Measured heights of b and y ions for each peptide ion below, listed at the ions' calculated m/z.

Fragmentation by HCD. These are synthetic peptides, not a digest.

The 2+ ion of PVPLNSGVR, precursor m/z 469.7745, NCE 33
175.119	58 [y1]
197.128	141 [b2]
294.181	6 [b3]
331.209	14 [y3]
371.714	270 [y7(2+)]
418.241	52 [y4]
421.248	10 [y8(2+)]
532.284	272 [y5]
645.368	168 [y6]
742.421	999 [y7]
764.430	6 [b8]
841.489	27 [y8]

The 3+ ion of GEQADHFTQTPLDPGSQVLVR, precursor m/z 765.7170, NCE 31
175.119	290 [y1]
187.071	98 [b2]
274.187	5 [y2]
387.271	72 [y3]
428.256	371 [y8(2+)]
485.769	11 [y9(2+)]
486.340	65 [y4]
507.717	12 [b9(2+)]
558.241	73 [b10(2+)]
590.838	67 [y11(2+)]
606.768	39 [b11(2+)]
614.398	51 [y5]
638.253	52 [b6]
641.362	26 [y12(2+)]
663.310	21 [b12(2+)]
701.430	57 [y6]
720.823	21 [b13(2+)]
758.452	189 [y7]
769.350	3 [b14(2+)]
785.321	71 [b7]
855.505	999 [y8]
886.369	55 [b8]
955.492	46 [y17(2+)]
970.532	213 [y9]
1014.428	93 [b9]
1061.016	6 [b20(2+)]
1083.616	51 [y10]
1115.475	115 [b10]
1180.668	102 [y11]
1325.612	17 [b12]
1409.775	11 [y13]
1440.639	55 [b13]

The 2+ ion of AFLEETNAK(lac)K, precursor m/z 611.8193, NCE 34
147.113	999 [y1]
219.113	586 [b2]
332.197	132 [b3]
347.229	376 [y2]
418.266	104 [y3]
461.239	67 [b4]
532.309	100 [y4]
590.282	89 [b5]
633.357	118 [y5]
762.399	416 [y6]
876.410	68 [b8]
891.442	595 [y7]
1004.526	427 [y8]
1076.526	260 [b9]

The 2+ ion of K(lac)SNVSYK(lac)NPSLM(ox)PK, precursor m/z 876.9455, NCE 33
147.113	152 [y1]
244.166	378 [y2]
288.155	610 [b2]
391.201	228 [y3]
402.198	999 [b3]
501.267	444 [b4]
504.285	115 [y4]
588.299	109 [b5]
688.370	829 [y6]
802.413	435 [y7]
1002.529	340 [y8]
1165.592	333 [y9]
1252.624	806 [y10]
1351.693	180 [y11]
1465.736	111 [y12]
1552.768	90 [y13]

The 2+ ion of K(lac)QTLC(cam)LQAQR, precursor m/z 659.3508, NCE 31
175.119	353 [y1]
303.178	121 [y2]
329.182	999 [b2]
374.215	287 [y3]
430.230	456 [b3]
495.263	6 [y8(2+)]
502.273	301 [y4]
543.314	49 [b4]
559.293	14 [y9(2+)]
615.357	330 [y5]
775.388	20 [y6]
888.472	43 [y7]
944.487	11 [b7]
1117.578	9 [y9]

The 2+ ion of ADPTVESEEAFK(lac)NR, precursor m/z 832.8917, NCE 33
175.119	162 [y1]
289.162	172 [y2]
385.172	90 [b4]
484.240	82 [b5]
489.278	130 [y3]
613.283	103 [b6]
636.346	237 [y4]
700.315	38 [b7]
707.383	312 [y5]
739.860	141 [y12(2+)]
836.426	261 [y6]
965.469	194 [y7]
1052.501	716 [y8]
1181.543	999 [y9]
1280.612	382 [y10]
1381.659	174 [y11]
1478.712	61 [y12]

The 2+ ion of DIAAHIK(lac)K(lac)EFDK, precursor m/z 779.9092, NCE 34
147.113	609 [y1]
229.118	999 [b2]
262.140	530 [y2]
300.155	663 [b3]
371.193	129 [b4]
409.208	455 [y3]
508.251	719 [b5]
511.287	86 [b8(2+)]
526.287	36 [y7(2+)]
538.251	320 [y4]
594.817	914 [y8(2+)]
621.336	482 [b6]
630.335	328 [y9(2+)]
665.854	503 [y10(2+)]
722.396	270 [y11(2+)]
738.367	445 [y5]
821.452	458 [b7]
938.483	967 [y6]
1021.568	234 [b8]
1051.567	965 [y7]
1150.610	340 [b9]
1188.626	787 [y8]
1259.663	360 [y9]
1297.679	122 [b10]
1330.700	279 [y10]
1412.706	165 [b11]

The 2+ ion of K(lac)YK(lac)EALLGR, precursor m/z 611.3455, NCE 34
175.119	55 [y1]
232.140	176 [y2]
345.224	149 [y3]
364.187	148 [b2]
429.756	31 [y7(2+)]
458.309	120 [y4]
511.287	28 [y8(2+)]
529.346	312 [y5]
564.303	176 [b3]
658.388	550 [y6]
693.345	25 [b4]
764.383	23 [b5]
858.504	999 [y7]
877.467	11 [b6]
990.551	6 [b7]
1021.568	466 [y8]